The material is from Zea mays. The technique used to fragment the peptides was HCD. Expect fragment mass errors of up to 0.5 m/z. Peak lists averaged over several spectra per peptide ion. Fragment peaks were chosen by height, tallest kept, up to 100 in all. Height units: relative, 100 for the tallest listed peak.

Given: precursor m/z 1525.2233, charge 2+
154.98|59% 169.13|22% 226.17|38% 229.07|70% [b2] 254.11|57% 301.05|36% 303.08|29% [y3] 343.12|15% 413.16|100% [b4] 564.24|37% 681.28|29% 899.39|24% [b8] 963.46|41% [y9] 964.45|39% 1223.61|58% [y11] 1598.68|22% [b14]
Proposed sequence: NNAIVC[+57.0215]NIGHFDNEIDM[+15.9949]LGLETYPGVK
Chance of being right: 0.90
Next best: none
Mods: carbamidomethylation on C6 and oxidation on M17 | Molecular formula: C132H205N35O44S2 | Share of listed intensity explained: 51% | Bond coverage: 7 of 26